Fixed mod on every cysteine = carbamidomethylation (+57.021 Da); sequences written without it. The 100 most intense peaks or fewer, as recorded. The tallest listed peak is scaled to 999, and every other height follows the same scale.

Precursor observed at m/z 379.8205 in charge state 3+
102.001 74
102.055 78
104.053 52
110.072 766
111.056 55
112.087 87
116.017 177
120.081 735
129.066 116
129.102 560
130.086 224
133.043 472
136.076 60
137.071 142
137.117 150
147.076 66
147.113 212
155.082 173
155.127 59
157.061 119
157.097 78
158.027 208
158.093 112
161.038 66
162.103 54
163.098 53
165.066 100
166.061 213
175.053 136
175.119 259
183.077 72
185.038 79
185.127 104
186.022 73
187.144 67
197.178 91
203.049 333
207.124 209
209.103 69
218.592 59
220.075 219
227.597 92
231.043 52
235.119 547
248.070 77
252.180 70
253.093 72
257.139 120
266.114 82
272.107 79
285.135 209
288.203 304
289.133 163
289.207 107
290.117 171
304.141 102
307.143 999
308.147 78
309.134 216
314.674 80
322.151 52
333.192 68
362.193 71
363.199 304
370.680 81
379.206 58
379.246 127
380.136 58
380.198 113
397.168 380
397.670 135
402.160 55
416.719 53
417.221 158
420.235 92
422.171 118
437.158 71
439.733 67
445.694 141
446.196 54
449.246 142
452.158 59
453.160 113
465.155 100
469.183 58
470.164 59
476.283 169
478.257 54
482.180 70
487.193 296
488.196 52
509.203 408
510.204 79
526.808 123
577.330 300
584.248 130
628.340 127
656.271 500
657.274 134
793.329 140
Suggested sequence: CSPHFSDCK (firm, 99%)
Formula: C46H68N14O16S2; Precursor error: +1.5 ppm; Explained intensity: 47%; Cleavages seen: 7 of 8; Source protein: Protein ecdysoneless homolog (ECD, O95905); Location: 315-323; Protein's organism: Homo sapiens; Order not fixed by the main ion series: C1-S2
Assignments: {"307.14": "y2", "110.07": "Imm-H", "120.08": "Imm-F", "129.10": "y1-H2O", "656.27": "y5", "133.04": "a1", "509.20": "y4", "397.17": "y6^2+", "487.19": "HFSD internal", "130.09": "y1-NH3", "220.08": "a2", "147.11": "y1", "290.12": "y2-NH3", "289.13": "y2-H2O", "445.69": "y7^2+", "793.33": "y6", "397.67": "y6^2+ iso1", "657.27": "y5 iso1", "584.25": "PHFSD internal", "422.17": "y3", "304.14": "SPH-H2O internal", "510.20": "y4 iso1", "308.15": "y2 iso1", "248.07": "b2", "482.18": "b4", "446.20": "y7^2+ iso1", "322.15": "SPH internal", "488.20": "HFSD internal iso1"}

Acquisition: Species: Homo sapiens. Sample details: strain: HEK293; material: cells; extract: total proteome; method: SILAC labelling; fraction: 11. Peptides were produced with trypsin as the protease. MS/MS fragmentation: HCD.